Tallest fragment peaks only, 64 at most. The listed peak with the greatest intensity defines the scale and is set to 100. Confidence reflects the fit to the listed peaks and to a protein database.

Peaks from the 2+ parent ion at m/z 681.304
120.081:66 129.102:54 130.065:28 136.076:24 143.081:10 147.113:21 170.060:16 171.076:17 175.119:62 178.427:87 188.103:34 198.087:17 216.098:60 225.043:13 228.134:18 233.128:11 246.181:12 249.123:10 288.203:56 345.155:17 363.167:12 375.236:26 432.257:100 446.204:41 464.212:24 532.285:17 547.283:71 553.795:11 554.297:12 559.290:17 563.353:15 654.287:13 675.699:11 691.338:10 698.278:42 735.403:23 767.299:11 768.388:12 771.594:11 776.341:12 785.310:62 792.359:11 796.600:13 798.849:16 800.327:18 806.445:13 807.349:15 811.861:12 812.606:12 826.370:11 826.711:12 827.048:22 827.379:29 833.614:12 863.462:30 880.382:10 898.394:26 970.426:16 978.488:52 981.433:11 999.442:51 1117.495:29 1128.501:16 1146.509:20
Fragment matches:
* 175.12 = y1
* 288.20 = y2
* 375.24 = y3
* 432.26 = y4
* 547.28 = y5
* 698.28 = y6
* 785.31 = y7
* 898.39 = y8
* 999.44 = y9
* 1146.51 = y10
* 216.10 = b2
* 363.17 = b3
* 464.21 = b4
* 767.30 = y7-18
* 880.38 = y8-18
* 981.43 = y9-18
* 1128.50 = y10-18
* 198.09 = b2-18
* 345.16 = b3-18
* 446.20 = b4-18
* 559.29 = b5-18
* 188.10 = a2
* 249.12 = int(TF)
* 120.08 = imm(F)
ID: NTFTLSC(triox)DGSLR
Confidence: high
Also possible: -
Mods: trioxidation on C7 | Taxon: Homo sapiens | Order taken from the database: N1-T2

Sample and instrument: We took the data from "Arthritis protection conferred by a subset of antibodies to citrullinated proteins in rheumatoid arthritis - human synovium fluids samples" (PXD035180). Sample origin: Homo sapiens. Conditions of this sample: material: synovial fluid, immunoprecipitated; clinical group: rheumatoid arthritis. The proteins were cleaved with trypsin. Peptides were fragmented with HCD and the spectra were recorded on Orbitrap Fusion Lumos.